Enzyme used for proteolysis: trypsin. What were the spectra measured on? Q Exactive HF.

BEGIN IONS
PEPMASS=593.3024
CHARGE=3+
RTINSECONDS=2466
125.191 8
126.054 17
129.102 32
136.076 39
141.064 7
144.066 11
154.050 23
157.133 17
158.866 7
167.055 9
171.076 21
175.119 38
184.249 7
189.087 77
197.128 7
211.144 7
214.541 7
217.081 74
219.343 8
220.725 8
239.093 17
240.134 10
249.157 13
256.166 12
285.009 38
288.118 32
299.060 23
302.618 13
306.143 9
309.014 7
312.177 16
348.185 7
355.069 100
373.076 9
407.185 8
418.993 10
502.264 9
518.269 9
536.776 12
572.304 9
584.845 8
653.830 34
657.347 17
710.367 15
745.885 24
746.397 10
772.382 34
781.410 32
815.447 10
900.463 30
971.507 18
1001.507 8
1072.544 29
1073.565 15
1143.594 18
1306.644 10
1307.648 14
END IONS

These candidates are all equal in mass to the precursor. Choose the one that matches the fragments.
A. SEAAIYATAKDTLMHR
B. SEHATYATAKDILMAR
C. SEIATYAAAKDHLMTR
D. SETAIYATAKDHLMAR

Select A (SEAAIYATAKDTLMHR). Matching b and y ions: 17 for A, 3 for B, 7 for C and 3 for D.

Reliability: 0.99
Peak annotations: 175.119 (y_1), 312.177 (y_2), 657.347 (y_5), 772.382 (y_6), 900.463 (y_7), 971.507 (y_8), 1072.544 (y_9), 536.776 (y_9^2), 1143.594 (y_10), 572.304 (y_10^2), 1306.644 (y_11), 653.830 (y_11^2), 710.367 (y_12^2), 745.885 (y_13^2), 781.410 (y_14^2), 217.081 (b_2), 288.118 (b_3), 189.087 (a_2), 256.166 (AAI internal), 136.076 (imm(Y)), 1307.648 (y_11 M+1)